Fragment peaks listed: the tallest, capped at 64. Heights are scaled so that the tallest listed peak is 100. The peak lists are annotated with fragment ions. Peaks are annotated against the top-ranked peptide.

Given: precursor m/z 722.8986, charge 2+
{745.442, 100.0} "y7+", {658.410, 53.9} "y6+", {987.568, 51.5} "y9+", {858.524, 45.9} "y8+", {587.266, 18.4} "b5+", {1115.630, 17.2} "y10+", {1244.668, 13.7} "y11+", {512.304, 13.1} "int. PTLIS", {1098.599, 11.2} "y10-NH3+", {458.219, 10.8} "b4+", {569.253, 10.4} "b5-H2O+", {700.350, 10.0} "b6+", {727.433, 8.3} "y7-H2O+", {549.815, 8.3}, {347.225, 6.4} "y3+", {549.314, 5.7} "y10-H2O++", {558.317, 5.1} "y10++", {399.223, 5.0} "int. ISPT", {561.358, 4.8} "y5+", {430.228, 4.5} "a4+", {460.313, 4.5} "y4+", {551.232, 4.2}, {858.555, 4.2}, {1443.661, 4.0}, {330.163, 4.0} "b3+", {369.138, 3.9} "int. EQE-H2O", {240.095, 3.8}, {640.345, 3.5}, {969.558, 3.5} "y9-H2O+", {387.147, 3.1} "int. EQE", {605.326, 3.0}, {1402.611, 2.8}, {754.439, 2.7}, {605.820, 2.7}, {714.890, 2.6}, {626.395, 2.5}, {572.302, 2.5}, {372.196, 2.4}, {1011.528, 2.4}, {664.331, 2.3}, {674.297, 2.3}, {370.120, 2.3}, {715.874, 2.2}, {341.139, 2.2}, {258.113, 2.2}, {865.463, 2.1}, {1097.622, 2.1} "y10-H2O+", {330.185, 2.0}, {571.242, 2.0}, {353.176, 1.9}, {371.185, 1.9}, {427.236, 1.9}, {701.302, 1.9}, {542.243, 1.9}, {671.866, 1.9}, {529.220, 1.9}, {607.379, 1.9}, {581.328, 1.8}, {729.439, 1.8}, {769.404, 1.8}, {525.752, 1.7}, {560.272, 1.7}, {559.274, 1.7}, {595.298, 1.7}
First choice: SLEQEISPTLISK
Conf.: very strong
Precursor mass error: +0.4 ppm; Matched intensity: 81%; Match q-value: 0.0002; Measured neutral mass: 1443.783 Da

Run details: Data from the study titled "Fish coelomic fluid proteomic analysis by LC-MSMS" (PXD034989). The enzyme used for digestion was trypsin. Acquisition instrument: timsTOF Pro.